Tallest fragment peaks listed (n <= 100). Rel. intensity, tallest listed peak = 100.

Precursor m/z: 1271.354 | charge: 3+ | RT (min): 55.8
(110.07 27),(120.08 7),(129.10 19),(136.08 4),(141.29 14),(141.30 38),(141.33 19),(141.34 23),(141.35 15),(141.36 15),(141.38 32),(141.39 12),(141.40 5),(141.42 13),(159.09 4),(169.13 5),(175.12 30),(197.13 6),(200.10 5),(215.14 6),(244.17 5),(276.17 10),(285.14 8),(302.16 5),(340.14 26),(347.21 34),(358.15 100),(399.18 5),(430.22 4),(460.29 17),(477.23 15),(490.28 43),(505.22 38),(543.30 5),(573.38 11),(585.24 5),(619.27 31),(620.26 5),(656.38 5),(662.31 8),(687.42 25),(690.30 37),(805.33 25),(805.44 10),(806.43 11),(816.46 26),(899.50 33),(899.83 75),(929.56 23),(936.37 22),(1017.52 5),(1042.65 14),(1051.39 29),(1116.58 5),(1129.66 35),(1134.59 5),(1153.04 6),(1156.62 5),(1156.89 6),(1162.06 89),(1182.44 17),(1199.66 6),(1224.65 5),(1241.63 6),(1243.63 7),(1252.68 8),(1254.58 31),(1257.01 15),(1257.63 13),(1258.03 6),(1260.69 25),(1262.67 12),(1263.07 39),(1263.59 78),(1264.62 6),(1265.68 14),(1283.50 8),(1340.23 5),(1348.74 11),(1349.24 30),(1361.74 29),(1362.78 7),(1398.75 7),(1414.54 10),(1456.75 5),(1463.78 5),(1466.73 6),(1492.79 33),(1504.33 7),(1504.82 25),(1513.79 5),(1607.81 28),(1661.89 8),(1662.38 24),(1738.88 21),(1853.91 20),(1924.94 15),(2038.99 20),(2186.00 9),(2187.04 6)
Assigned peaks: y1 +R at 175.12, y4 +MAL at 490.28, y7 +SID at 805.44, y9 +PD at 1017.52, y25++ at 1348.74, b3 +MVA at 302.16, b4 +Q at 430.22, b5 +L at 543.30, b6 +L at 656.38, b10 at 1116.58, b28++ at 1504.33, b31++ +SID at 1661.89, y25-NH3++ at 1340.23, precursor-NH3+++ at 1265.68, y25++ M+1 at 1349.24, b28++ M+1 at 1504.82, b31++ M+1 at 1662.38
Proposed peptide: MVAQLLTLMDGLESRGQLVILAATNRPDSIDMALR - 0.90
Modified residues: none | Elemental formula: C163H283N47O51S3 | Explained intensity: 13% | Bonds covered: 9 of 34 | Protein match: CDC48 cell division cycle protein family member (MMP0176, Q6M0U2) | Residues: 297-331 | Organism: Methanococcus maripaludis | Observed mass: 3811.040 Da
Probable second peptide in the scan: GYHFNADMDMTMSLLENLIATR [z=2] - y2 at 276.17, y3 at 347.21, b3 at 358.15, y4 at 460.29, b4 at 505.22, y5 at 573.38, b5 at 619.27, y6 at 687.42, b6 at 690.30, b7 at 805.33, y7 at 816.46, b8 at 936.37, y10 at 1129.66, b10 at 1182.44, b11 at 1283.50, b12 at 1414.54, y13 at 1492.79, y17 at 1924.94, y18 at 2038.99

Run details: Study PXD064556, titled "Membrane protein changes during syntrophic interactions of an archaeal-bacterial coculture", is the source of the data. Species in the dataset: Nitratidesulfovibrio vulgaris str. Hildenborough and Methanococcus maripaludis S2. Experimental condition: material: whole cells; medium: CCMA medium, anaerobic, 37 °C; time: stationary phase. Digestion enzyme: trypsin. Spectra were acquired by HCD fragmentation; the instrument was Orbitrap Exploris 480.